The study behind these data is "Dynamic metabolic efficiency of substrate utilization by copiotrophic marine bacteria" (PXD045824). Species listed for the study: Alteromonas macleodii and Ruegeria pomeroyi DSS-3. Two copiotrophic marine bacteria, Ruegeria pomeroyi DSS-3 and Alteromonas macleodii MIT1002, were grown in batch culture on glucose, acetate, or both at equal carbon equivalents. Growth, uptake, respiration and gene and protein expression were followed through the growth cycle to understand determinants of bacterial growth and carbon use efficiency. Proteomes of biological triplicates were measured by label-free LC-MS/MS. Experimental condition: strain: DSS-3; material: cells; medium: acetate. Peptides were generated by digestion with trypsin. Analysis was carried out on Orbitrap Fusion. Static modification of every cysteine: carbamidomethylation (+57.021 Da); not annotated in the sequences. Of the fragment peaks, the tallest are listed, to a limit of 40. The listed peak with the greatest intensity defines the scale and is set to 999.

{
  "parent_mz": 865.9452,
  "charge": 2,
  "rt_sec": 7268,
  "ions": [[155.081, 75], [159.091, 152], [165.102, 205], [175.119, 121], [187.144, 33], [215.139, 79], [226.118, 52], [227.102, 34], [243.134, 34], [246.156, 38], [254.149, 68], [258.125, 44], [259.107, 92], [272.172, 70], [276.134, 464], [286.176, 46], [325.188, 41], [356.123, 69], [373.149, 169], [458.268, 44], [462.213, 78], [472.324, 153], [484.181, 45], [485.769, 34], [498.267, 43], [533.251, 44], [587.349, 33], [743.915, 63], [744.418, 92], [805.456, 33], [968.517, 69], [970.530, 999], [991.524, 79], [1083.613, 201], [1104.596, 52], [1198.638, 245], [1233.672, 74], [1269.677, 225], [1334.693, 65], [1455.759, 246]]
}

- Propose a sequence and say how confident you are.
    FQWADLPQSADLLAR: 99%

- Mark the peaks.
  175.119 → y1 +R
246.156 → y2 +A
472.324 → y4 +LL
587.349 → y5 +D
970.530 → y9
485.769 → y9++
1083.613 → y10 +L
1198.638 → y11 +D
1269.677 → y12 +A
1455.759 → y13 +W
276.134 → b2 +FQ
462.213 → b3 +W
533.251 → b4 +A
258.125 → b2-H2O
259.107 → b2-NH3
226.118 → int PQ
373.149 → int WAD
159.091 → W immonium

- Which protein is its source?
  Uncharacterized protein (SPO2724, Q5LPX2, Ruegeria pomeroyi), residues 592 to 606.